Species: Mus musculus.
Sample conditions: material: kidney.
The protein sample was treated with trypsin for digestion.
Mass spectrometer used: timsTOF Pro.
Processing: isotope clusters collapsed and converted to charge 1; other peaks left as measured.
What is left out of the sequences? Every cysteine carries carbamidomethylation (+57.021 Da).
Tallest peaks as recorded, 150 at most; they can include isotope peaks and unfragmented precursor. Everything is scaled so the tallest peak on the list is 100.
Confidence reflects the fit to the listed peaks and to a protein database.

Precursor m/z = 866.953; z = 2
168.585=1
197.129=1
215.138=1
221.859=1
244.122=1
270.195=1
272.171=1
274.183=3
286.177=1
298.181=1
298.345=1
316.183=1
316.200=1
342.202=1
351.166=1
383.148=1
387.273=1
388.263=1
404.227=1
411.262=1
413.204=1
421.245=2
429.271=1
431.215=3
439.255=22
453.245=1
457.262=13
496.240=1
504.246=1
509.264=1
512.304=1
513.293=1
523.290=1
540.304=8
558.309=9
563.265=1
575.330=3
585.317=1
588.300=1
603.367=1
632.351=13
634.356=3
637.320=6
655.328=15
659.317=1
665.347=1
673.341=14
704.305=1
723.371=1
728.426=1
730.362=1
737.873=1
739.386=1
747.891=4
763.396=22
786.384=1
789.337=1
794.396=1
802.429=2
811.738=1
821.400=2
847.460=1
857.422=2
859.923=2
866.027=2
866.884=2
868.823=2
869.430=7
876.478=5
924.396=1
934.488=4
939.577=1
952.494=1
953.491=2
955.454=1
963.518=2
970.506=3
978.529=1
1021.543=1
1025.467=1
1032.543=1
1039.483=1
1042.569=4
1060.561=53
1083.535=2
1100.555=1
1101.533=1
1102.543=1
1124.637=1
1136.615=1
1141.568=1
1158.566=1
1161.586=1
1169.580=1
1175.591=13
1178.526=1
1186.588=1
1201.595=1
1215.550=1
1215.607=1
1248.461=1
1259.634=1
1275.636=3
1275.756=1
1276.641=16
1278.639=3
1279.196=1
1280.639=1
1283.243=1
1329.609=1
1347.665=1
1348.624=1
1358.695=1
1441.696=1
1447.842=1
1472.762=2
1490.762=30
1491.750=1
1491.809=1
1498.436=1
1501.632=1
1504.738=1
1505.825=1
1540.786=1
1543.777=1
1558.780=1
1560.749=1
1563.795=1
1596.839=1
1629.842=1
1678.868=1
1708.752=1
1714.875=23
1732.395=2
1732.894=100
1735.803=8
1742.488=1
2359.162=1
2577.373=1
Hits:
* EIK(+86.04)TDPSIMGGMIVR 90%
PTMs: hydroxyisobutyrylation on K3; Cleavages seen: 14 of 14; Residues the ladder does not order: none
Peak identities: [(215.138, "a2"), (274.183, "y2"), (316.183, "internal K(+86.04)T"), (387.273, "y3"), (413.204, "internal DPSI"), (429.271, "a3"), (431.215, "internal K(+86.04)TD"), (439.255, "b3-H2O"), (457.262, "b3"), (540.304, "b4-H2O"), (558.309, "b4"), (575.330, "y5"), (588.300, "y11(2+)"), (632.351, "y6"), (655.328, "b5-H2O"), (673.341, "b5"), (730.362, "b13(2+)"), (763.396, "y7"), (802.429, "y14(2+)"), (857.422, "b7"), (876.478, "y8"), (952.494, "b8-H2O"), (953.491, "b8-NH3"), (963.518, "y9"), (970.506, "b8"), (1042.569, "y10-H2O"), (1060.561, "y10"), (1083.535, "b9-H2O"), (1101.533, "b9"), (1102.543, "b9 isotope"), (1158.566, "b10"), (1175.591, "y11"), (1215.607, "b11"), (1276.641, "y12"), (1329.609, "b12-NH3"), (1441.696, "b13-H2O"), (1472.762, "y13-H2O"), (1490.762, "y13"), (1540.786, "b14-H2O"), (1558.780, "b14"), (1732.894, "p")]